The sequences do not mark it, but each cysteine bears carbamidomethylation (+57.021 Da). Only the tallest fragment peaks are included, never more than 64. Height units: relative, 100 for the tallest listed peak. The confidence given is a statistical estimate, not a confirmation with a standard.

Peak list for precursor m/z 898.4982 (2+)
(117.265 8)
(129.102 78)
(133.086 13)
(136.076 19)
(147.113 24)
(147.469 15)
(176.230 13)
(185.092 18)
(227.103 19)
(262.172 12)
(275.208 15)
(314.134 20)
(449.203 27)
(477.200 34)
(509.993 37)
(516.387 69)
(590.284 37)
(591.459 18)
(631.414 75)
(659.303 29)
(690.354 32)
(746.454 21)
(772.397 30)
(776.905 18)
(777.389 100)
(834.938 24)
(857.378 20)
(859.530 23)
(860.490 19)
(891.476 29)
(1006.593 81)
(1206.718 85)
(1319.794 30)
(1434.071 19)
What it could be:
1) SPEYLSLFIDDKLKK [99%]
Mods: none
Precursor mass error: +2.8 ppm
Backbone bonds with an ion: 10 of 14
Source protein: Cullin-3 (CUL3, Q13618)
Measured neutral mass: 1794.982 Da
Fragment annotation: 129.10 (y1-H2O+), 136.08 (imm Y), 147.11 (y1+), 185.09 (b2+), 227.10 (int PE), 275.21 (y2+), 314.13 (b3+), 449.20 (a4+), 477.20 (b4+), 516.39 (y4+), 590.28 (b5+), 631.41 (y5+), 659.30 (b6-H2O+), 772.40 (b7-H2O+), 859.53 (y7+), 1006.59 (y8+), 1206.72 (y10+), 1319.79 (y11+)

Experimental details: In terms of species, the sample is from Homo sapiens. Cleavage enzyme: trypsin. Fragmented using HCD.